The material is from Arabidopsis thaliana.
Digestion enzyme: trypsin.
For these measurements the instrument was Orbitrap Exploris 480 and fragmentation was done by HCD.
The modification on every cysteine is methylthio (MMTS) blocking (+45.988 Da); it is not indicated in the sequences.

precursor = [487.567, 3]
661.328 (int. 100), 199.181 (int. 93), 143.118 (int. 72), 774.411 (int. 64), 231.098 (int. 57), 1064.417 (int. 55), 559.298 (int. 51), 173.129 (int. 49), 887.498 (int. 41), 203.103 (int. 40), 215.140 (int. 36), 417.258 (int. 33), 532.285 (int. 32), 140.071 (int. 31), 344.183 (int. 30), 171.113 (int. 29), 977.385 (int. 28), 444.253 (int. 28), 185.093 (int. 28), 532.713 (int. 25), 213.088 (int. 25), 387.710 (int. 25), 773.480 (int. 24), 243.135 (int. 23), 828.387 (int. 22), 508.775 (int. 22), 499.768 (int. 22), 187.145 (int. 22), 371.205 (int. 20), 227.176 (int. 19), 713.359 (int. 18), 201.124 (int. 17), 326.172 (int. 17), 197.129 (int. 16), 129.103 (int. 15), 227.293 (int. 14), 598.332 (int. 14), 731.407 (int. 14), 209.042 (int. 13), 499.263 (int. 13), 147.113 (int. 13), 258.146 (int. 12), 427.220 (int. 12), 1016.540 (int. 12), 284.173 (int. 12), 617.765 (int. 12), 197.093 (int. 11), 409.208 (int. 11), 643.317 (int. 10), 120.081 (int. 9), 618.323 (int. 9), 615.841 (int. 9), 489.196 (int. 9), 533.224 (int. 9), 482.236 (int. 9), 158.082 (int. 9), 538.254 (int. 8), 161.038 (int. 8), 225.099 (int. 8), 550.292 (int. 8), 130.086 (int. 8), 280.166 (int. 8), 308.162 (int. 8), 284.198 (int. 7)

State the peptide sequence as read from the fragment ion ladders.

For precursor m/z 487.567 and charge 3+: neutral mass 1459.679 Da.

Series: y; read from: C-terminus; start: water plus a proton (19.018):
y1 147.113: +128.095 = K
y2 284.173: +137.060 = H
y3 371.205: +87.032 = S
y4 499.263: +128.058 = Q
y5 598.332: +99.069 = V
y6 713.359: +115.027 = D
y7 828.387: +115.028 = D
y8 977.385: +148.998 = C(+45.99)
y9 1064.417: +87.032 = S
How far from the last y ion to MH+? 396.27 = a gap of unknown composition

b-ion ladder, read starting at the N-terminus, from a single proton (1.007):
b2 227.176: +226.169 = perhaps L/I + L/I
b3 284.198: +57.022 = G

Joining the ladders at b 284.198 and y 1064.417: 113.08 = L/I

That gives [226.169]GLSCDDVQSHK; these steps do not settle the rest. Any L could be I.

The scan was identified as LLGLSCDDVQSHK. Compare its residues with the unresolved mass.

LL accounts for the 226.169 gap (calc. 226.168).
Whole peptide: calculated 1459.680 Da, measured 1459.679.

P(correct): 0.99
Ion assignments:
147.113	y1
284.173	y2
371.205	y3
499.263	y4
598.332	y5
713.359	y6
828.387	y7
977.385	y8
489.196	y8²⁺
1064.417	y9
532.713	y9²⁺
617.765	y11²⁺
227.176	b2
284.198	b3
129.103	y1-H2O
130.086	y1-NH3
482.236	y4-NH3
199.181	a2
258.146	GLS internal